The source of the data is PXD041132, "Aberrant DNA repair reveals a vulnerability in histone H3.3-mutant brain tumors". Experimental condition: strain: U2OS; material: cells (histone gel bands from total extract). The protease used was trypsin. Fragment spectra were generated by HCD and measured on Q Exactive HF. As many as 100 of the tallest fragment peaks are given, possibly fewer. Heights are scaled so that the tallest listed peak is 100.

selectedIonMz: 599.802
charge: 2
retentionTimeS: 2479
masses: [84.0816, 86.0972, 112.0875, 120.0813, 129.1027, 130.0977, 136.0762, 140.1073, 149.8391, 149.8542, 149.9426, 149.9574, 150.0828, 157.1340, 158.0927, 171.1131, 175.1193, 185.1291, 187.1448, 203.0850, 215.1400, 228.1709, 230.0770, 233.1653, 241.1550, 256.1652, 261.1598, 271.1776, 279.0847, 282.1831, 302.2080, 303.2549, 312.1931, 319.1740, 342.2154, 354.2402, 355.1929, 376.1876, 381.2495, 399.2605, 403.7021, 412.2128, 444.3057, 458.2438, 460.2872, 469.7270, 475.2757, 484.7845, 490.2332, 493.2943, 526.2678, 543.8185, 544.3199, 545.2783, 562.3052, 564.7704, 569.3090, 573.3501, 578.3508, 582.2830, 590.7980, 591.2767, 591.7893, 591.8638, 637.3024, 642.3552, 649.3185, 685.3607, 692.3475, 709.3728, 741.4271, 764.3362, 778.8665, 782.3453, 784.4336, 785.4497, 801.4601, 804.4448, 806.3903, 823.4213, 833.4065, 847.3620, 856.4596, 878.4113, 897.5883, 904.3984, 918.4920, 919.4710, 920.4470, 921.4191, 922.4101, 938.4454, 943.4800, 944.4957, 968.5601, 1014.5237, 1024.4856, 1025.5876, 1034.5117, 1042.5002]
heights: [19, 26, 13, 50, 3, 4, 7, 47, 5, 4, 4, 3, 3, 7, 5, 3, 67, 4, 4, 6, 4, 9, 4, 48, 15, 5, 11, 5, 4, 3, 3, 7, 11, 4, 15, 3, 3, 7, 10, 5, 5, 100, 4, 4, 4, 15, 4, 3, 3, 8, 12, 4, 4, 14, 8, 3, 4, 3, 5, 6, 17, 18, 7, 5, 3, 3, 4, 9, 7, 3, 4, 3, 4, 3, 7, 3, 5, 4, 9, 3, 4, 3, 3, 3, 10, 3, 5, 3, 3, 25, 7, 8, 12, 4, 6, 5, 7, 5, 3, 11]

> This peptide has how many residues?
The peptide has 10 residues.

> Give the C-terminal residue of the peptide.
That is arginine (R).

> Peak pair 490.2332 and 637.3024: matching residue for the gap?
The gap equals 147.0692 and corresponds to phenylalanine (F), which has a residue mass of 147.0684.

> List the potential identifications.
1. FLDNFSSGRR | 0.99

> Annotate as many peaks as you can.
86.0972 -> imm. L/I, 112.0875 -> imm. R-17, 120.0813 -> imm. F, 158.0927 -> y1-17, 175.1193 -> y1, 230.0770 -> internal-DN, 233.1653 -> a2, 261.1598 -> b2, 355.1929 -> y6^2+, 376.1876 -> b3, 403.7021 -> y7-17^2+, 412.2128 -> y7^2+, 458.2438 -> y4-17, 469.7270 -> y8^2+, 475.2757 -> y4, 490.2332 -> b4, 526.2678 -> y9^2+, 545.2783 -> y5-17, 562.3052 -> y5, 590.7980 -> prec-18^2+, 637.3024 -> b5, 692.3475 -> y6-17, 709.3728 -> y6, 806.3903 -> y7-17, 823.4213 -> y7, 920.4470 -> y8-18, 921.4191 -> y8-17, 938.4454 -> y8, 1024.4856 -> b9, 1034.5117 -> y9-17

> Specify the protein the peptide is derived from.
Phosphopantothenate--cysteine ligase (PPCS, Q9HAB8), residues 56 to 65.

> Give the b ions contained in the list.
b2, b3, b4, b5 and b9.

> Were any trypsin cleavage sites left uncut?
1 left uncut: after R9.

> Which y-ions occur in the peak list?
y1, y4, y5, y6, y7, y8 and y9.